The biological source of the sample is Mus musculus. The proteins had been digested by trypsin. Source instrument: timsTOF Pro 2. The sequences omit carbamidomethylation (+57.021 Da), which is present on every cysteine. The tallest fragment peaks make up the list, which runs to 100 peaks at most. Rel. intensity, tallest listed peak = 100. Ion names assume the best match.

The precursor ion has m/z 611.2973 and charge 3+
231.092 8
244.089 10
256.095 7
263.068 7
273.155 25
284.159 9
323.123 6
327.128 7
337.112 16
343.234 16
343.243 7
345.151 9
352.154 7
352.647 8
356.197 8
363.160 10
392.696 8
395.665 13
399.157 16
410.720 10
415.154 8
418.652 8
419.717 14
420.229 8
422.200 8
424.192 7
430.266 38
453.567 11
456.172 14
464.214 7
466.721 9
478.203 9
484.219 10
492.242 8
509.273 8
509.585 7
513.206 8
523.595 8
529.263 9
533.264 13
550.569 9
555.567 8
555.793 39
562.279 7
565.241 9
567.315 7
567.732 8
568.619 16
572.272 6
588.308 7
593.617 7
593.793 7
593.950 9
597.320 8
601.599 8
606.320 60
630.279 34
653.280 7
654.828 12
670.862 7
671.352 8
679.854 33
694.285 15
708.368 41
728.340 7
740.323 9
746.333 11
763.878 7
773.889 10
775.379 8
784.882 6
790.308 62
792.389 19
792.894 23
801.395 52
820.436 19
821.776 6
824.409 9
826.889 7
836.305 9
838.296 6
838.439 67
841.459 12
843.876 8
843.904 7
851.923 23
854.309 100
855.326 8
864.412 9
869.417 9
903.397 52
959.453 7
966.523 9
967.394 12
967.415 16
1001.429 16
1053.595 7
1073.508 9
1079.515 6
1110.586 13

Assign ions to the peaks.
| m/z | ion |
|---|---|
| 343.234 | y(3)+ |
| 430.266 | y(4)+ |
| 567.315 | y(5)+ |
| 838.439 | y(8)+ |
| 419.717 | y(8)++ |
| 966.523 | y(9)+ |
| 1110.586 | y(11)+ |
| 555.793 | y(11)++ |
| 606.320 | y(12)++ |
| 679.854 | y(13)++ |
| 708.368 | y(14)++ |
| 801.395 | y(16)++ |
| 851.923 | y(17)++ |
| 820.436 | y(8)-H2O+ |
| 410.720 | y(8)-H2O++ |
| 597.320 | y(12)-H2O++ |
| 670.862 | y(13)-H2O++ |
| 671.352 | y(13)-NH3++ |
| 763.878 | y(15)-H2O++ |
| 792.389 | y(16)-H2O++ |
| 792.894 | y(16)-NH3++ |
| 399.157 | b(4)-H2O+ |
| 456.172 | b(5)-H2O+ |
| 1073.508 | b(11)-H2O+ |
| 273.155 | internal GSK |
| 284.159 | internal SPV |

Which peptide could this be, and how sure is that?
1. ETGEGFTGSKPSSHSPVK [near certain]

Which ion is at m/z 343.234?
Assignment for m/z 343.234: y(3)+, i.e. the last 3 residues (PVK), charge 1+.

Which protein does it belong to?
NHS-like protein 2 (Nhsl2, B1AXH1), residues 1123 to 1140.

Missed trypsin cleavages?
It has none.